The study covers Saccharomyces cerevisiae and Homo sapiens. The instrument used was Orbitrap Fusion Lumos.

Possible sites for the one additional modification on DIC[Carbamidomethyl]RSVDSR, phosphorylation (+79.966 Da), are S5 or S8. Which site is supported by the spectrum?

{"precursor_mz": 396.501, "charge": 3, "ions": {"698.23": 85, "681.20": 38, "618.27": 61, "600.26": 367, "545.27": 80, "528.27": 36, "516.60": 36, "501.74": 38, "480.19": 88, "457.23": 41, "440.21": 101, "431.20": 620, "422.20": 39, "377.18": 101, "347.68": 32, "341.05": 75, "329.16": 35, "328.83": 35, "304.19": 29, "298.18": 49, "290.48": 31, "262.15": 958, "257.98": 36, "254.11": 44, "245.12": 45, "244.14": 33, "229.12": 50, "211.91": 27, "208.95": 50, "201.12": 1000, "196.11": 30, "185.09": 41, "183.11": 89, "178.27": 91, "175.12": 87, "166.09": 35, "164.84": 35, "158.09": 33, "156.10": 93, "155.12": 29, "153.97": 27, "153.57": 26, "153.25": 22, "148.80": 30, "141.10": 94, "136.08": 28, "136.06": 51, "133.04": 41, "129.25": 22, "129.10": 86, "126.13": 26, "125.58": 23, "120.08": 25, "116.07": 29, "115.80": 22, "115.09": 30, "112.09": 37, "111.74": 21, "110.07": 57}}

It sits on S5: DIC[Carbamidomethyl]RS[Phospho]VDSR. When tested against y2 at 262.15 and y3 at 377.18, the placement at S5 holds and the placement at S8 does not.

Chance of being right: 0.99
Marked peaks:
ion	m/z
y1	175.12
y2	262.15
y3	377.18
y7(2+)	480.19
b2	229.12
y1-17	158.09
y2-18	244.14
y2-17	245.12
y7-98(2+)	431.20
a2	201.12
imm R-17	112.09
imm C(cam)	133.04